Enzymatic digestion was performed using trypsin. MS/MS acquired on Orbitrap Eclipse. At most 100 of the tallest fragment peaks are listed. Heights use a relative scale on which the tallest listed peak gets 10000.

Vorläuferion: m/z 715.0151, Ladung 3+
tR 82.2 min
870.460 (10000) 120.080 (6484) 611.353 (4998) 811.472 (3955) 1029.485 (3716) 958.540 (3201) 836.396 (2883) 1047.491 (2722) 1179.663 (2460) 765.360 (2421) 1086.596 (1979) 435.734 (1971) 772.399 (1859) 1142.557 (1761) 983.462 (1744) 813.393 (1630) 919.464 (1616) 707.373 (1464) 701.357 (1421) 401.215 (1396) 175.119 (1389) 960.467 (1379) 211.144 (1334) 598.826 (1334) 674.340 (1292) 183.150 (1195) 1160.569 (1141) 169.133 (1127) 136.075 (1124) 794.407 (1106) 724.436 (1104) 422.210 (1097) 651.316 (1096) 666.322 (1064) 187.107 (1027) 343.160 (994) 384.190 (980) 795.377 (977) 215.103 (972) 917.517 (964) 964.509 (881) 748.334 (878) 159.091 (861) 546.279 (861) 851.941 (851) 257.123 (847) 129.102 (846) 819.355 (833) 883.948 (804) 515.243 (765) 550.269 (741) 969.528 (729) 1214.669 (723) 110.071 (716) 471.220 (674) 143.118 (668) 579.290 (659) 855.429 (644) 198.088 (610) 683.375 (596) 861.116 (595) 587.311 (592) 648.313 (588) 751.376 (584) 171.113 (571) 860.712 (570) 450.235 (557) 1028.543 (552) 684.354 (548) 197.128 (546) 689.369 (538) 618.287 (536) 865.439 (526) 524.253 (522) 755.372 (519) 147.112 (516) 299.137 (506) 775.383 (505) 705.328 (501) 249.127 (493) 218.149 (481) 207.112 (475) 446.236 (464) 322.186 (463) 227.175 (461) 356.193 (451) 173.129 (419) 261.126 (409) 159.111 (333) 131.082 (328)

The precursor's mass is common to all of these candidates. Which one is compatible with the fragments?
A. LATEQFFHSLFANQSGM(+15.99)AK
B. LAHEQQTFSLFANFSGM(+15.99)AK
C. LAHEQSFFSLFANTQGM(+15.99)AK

Chosen: C (LAHEQSFFSLFANTQGM(+15.99)AK).

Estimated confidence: 99%
Annotation:
| m/z | ion |
|---|---|
| 110.071 | imm H |
| 120.080 | imm F |
| 129.102 | y1-H2O |
| 147.112 | y1 |
| 218.149 | y2 |
| 322.186 | b3 |
| 422.210 | y4 |
| 515.243 | b9-H2O(2+) |
| 524.253 | b9(2+) |
| 550.269 | y5 |
| 579.290 | b5 |
| 648.313 | b6-H2O |
| 651.316 | y6 |
| 666.322 | b6 |
| 701.357 | y7-CH4SO |
| 748.334 | y7-NH3 |
| 765.360 | y7 |
| 772.399 | y8-CH4SO |
| 795.377 | b7-H2O |
| 813.393 | b7 |
| 819.355 | y8-NH3 |
| 836.396 | y8 |
| 919.464 | y9-CH4SO |
| 960.467 | b8 |
| 983.462 | y9 |
| 1029.485 | b9-H2O |
| 1047.491 | b9 |
| 1142.557 | b10-H2O |
| 1160.569 | b10 |